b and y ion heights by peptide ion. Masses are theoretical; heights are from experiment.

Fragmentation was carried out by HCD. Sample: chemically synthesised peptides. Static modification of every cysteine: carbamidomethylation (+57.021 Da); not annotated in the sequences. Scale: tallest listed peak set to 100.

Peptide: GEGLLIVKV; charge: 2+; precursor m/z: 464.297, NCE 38
118.086 5 y1
187.071 65 b2
244.093 52 b3
246.181 100 y2
345.250 33 y3
357.177 11 b4
458.334 16 y4
470.261 3 b5
571.418 15 y5
684.502 2 y6
741.523 8 y7

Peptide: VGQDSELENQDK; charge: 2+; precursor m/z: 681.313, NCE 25
147.113 15 y1
157.097 18 b2
262.140 29 y2
285.156 55 b3
390.198 15 y3
400.183 58 b4
438.209 1 y7^2
481.725 1 y8^2
487.215 20 b5
504.241 69 y4
539.238 1 y9^2
603.268 76 y10^2
616.257 22 b6
631.778 60 y11^2
633.284 80 y5
729.341 20 b7
746.368 78 y6
858.384 17 b8
875.411 44 y7
962.443 79 y8
972.427 5 b9
1077.469 100 y9
1100.485 5 b10
1205.528 6 y10
1215.512 9 b11
1262.550 34 y11

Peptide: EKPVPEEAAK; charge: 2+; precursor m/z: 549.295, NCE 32
147.113 7 y1
258.145 4 b2
289.187 7 y3
322.666 3 y6^2
418.230 5 y4
420.727 11 y8^2
454.266 5 b4
484.774 5 y9^2
547.272 3 y5
644.325 88 y6
743.393 8 y7
840.446 100 y8
951.478 2 b9

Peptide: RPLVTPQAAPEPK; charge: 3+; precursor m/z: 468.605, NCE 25
147.113 3 y1
235.634 5 y4^2
244.166 42 y2
254.161 3 b2
271.153 3 y5^2
284.184 8 b5^2
332.711 3 b6^2
367.245 8 b3
396.740 15 b7^2
419.227 74 y8^2
432.259 17 b8^2
466.314 43 b4
467.777 4 b9^2
469.751 4 y9^2
470.261 44 y4
541.298 24 y5
567.361 100 b5
612.335 58 y6
740.394 12 y7
792.473 9 b7
837.446 16 y8
863.510 5 b8
934.547 3 b9
938.494 1 y9